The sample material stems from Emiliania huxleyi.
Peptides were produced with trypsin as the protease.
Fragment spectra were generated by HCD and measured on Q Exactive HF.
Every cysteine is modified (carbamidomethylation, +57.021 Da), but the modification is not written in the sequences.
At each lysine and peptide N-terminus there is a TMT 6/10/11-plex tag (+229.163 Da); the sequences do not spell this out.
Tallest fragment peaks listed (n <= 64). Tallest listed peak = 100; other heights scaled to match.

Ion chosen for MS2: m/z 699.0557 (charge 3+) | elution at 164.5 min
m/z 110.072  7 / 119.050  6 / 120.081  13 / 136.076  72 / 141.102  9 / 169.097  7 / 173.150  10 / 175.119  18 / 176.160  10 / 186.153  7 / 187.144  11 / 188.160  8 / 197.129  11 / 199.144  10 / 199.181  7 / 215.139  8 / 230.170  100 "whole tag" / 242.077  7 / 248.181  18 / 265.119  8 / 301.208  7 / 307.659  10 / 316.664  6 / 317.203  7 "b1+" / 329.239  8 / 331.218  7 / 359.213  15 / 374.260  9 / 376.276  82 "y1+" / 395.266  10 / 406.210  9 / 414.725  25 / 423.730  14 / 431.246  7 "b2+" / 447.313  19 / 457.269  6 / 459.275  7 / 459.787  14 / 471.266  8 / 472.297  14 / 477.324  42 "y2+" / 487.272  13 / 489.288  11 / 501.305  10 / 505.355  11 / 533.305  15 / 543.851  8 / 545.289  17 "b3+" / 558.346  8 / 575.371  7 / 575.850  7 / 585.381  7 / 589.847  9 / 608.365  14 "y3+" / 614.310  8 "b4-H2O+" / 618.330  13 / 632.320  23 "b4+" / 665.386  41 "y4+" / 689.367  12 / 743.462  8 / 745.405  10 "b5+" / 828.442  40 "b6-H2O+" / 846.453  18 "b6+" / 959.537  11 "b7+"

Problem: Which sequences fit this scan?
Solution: SNNSLTIIDSGVGMTK (prob. 99%)

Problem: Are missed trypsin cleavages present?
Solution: Count: 0.

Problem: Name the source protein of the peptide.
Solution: Histidine kinase/HSP90-like ATPase domain-containing protein (EHUX00137_LOCUS41615, A0A7S3X1I3), residues 87 to 102 (shared; other genes: 3).

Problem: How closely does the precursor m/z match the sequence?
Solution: Against the calculated m/z of 699.0538, the error is +2.7 ppm.